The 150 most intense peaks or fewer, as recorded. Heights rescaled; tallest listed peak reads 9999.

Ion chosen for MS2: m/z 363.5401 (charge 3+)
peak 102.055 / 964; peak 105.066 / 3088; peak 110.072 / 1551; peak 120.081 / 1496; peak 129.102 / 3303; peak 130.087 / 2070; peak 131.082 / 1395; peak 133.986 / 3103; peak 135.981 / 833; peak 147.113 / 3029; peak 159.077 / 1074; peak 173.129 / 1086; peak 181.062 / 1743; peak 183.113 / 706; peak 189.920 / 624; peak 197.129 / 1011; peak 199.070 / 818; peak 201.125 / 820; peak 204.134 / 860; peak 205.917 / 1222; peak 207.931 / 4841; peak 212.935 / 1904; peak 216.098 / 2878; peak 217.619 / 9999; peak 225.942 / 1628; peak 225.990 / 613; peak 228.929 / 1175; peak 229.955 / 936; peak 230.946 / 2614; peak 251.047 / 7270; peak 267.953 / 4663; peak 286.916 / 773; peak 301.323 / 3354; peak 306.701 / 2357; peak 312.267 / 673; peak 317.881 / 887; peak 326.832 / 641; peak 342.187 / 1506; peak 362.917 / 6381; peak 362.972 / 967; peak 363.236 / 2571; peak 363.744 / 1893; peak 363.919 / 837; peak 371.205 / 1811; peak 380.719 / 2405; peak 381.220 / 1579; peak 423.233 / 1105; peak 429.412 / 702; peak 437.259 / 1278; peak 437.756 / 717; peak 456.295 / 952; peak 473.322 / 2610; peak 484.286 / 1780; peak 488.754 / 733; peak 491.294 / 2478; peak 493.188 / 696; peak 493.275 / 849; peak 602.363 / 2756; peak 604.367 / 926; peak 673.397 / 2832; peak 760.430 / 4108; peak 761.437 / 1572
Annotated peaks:
102.055,imm(E)
129.102,y1-H2O
130.087,y1-NH3
147.113,y1
199.070,b2-NH3
216.098,b2
380.719,y7^2
381.220,y7^2 M+1
437.259,y8^2
437.756,y8^2 M+1
456.295,y4-NH3
473.322,y4
602.363,y5
673.397,y6
760.430,y7
761.437,y7 M+1
Best hit: SQISAEARVK [99%]
Mods: none
Theoretical neutral mass: 1087.5986 Da
Precursor error: -0.1 ppm
Intensity explained: 27%
Bond coverage: 6 of 9
Observed mass: 1087.598 Da
Order not fixed by the main ion series: S1-Q2, A7-V9

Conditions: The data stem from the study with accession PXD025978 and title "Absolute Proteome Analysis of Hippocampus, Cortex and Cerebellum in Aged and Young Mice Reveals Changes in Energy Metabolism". Species of origin: Mus musculus. Sample conditions: strain: C57BL/10J; extract: SDS lysate, MED FASP LysC and trypsin digest. Digest: trypsin. Precursors were fragmented using HCD; instrument: Q Exactive HF.